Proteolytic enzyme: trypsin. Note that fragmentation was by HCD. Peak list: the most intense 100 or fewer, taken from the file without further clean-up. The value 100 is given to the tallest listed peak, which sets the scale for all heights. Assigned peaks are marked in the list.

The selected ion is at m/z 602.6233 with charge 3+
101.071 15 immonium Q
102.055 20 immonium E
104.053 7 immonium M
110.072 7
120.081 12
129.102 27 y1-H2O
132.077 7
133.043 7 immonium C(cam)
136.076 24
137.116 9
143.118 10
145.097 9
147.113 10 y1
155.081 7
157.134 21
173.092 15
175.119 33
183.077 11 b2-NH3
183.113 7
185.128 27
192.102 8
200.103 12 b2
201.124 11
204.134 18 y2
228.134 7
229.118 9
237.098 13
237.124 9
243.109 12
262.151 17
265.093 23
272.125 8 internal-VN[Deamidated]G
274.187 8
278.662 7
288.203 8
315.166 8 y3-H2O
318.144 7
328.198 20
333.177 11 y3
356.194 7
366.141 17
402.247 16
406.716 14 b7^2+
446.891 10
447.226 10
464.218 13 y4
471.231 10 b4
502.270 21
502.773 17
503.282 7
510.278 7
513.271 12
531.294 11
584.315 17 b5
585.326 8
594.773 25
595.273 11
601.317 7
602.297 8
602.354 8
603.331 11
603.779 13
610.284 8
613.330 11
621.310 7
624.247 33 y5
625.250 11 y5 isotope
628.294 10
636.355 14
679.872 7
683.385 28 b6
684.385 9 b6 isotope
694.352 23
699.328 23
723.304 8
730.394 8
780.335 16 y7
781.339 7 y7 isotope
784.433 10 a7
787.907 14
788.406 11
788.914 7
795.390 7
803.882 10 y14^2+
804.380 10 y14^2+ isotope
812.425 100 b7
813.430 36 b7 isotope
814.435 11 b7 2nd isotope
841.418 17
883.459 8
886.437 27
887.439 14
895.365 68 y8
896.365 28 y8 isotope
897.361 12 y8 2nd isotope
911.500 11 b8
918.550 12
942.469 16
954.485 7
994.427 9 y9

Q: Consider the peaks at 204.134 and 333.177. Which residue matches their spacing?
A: gap=129.043; residue=glutamate (E); residue mass=129.043

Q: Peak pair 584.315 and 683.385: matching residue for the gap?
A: Observed 99.070, residue mass 99.068, matched to valine (V).

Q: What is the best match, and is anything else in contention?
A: AQDRIVEVN[Deamidated]GVC[Carbamidomethyl]MEGK
Est. probability: 99%
Runners-up: nothing close

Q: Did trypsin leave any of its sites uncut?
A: 1, C-terminal to R4.